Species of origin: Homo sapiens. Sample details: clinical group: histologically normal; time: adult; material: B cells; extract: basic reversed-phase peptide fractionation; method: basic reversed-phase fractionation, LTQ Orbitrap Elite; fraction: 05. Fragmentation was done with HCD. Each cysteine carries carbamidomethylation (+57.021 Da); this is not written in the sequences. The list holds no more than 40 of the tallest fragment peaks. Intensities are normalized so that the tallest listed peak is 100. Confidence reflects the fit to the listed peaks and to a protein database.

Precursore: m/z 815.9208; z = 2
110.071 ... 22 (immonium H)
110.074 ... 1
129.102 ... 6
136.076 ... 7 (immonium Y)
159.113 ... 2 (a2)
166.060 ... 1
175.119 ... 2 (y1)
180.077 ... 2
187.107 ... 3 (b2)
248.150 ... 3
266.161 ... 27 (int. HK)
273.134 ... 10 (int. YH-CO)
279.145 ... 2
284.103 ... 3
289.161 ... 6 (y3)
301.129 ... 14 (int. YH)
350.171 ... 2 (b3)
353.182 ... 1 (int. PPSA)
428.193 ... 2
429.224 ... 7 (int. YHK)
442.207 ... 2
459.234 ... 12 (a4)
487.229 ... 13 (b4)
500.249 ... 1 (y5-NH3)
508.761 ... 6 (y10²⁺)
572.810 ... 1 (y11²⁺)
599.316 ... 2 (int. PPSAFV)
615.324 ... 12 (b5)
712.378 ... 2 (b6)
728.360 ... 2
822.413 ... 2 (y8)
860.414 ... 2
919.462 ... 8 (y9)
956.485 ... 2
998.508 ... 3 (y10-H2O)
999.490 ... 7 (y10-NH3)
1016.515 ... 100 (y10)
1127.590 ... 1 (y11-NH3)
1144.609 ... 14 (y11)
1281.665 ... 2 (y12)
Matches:
#1 SVYHKPPSAFVEGGR - 99%
Modifications: none
Monoisotopic mass: 1629.8263 Da
Error: +0.4 ppm
From protein: AP-1 complex subunit beta-1 (AP1B1, Q10567)
Protein's organism: Homo sapiens
Stretches of unproven order: S1-V2, S8-E12